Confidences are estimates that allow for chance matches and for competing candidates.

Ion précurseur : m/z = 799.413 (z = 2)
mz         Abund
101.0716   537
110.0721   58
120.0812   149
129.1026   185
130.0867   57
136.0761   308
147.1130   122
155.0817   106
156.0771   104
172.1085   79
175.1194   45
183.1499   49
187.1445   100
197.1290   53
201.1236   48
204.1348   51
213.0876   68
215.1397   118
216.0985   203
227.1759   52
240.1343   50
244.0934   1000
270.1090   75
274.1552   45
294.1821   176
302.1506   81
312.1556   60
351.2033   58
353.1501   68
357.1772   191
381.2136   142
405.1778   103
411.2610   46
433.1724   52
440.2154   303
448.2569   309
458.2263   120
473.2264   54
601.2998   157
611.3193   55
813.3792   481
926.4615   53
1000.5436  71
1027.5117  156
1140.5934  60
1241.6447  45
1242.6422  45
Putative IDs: {"[Carbamidomethyl]-ADLTITLPDGYSFK": "70%", "another sequence or form": "30%"}
Ions assigned: b2 = 244.0934, a1 = 101.0716, y7 = 813.3792, Imm-Y = 136.0761, b4-H2O = 440.2154, a2 = 216.0985, b3 = 357.1772, y1-H2O = 129.1026, y2 = 294.1821, y5 = 601.2998, y9 = 1027.5117, Imm-F = 120.0812, y3 = 381.2136, y1 = 147.1130, b4 = 458.2263, internal LT = 215.1397, internal LT-CO = 187.1445, internal PDG = 270.1090, internal PD = 213.0876, y10 = 1140.5934, y1-NH3 = 130.0867, internal LT-H2O = 197.1290, y8 = 926.4615, internal PDGY = 433.1724, y11 = 1241.6447, y11 isotope = 1242.6422

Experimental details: Species of origin: Equus caballus. Sample details: material: synovial fluid; extract: ProteoMiner depleted. enzyme=trypsin. The instrument was Q Exactive.